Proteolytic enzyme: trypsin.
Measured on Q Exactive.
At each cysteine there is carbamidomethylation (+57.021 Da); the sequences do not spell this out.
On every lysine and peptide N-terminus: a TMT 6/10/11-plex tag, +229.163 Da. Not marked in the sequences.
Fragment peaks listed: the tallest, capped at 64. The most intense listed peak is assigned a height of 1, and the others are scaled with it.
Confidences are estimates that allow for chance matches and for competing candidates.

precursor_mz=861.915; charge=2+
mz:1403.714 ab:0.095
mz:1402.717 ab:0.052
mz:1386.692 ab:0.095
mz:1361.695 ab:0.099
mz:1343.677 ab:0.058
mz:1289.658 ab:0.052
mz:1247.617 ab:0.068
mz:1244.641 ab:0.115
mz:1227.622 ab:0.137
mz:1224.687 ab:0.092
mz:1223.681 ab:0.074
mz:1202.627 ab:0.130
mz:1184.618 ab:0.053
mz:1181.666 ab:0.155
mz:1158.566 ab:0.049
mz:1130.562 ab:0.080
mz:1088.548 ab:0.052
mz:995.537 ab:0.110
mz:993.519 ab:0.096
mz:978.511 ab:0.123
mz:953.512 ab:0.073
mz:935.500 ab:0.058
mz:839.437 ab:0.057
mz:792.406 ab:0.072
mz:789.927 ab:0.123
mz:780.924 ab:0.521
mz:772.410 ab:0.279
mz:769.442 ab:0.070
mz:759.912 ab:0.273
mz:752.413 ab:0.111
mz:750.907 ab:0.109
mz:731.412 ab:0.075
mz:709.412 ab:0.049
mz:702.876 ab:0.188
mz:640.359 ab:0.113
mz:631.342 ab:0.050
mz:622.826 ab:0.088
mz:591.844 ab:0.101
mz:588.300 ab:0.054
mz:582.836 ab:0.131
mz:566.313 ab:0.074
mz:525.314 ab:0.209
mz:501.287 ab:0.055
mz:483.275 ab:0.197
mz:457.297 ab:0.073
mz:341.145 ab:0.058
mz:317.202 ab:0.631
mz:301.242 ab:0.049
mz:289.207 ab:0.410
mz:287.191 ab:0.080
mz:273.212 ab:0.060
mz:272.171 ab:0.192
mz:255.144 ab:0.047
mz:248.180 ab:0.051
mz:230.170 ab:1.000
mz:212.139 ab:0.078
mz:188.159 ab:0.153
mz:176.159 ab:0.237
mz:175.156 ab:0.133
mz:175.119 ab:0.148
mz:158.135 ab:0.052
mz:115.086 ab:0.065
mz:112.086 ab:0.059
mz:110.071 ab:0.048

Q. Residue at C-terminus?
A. Residue: arginine (R).

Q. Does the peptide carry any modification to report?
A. Yes; phosphorylation on S3 and oxidation on M4.

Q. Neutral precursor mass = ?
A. 1721.815 Da, found by subtracting 1.00728 from the m/z and multiplying the difference by 2.

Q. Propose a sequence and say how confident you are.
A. SPS[Phospho]M[Oxidation]PENLNRPR 95%

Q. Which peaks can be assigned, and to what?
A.
ion	m/z
tag ion	230.17
b1+	317.20
a1+	289.21
b3-H3PO4+	483.28
y2+	272.17
y1+	175.12
y8-NH3+	978.51
y6-NH3+	752.41
y8+	995.54
y6+	769.44
immonium R-NH3	112.09
internal PEN	341.15
y2-NH3+	255.14

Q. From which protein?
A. M-phase inducer phosphatase 3 (CDC25C, P30307), residues 214 to 225.

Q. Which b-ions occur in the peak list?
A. b1.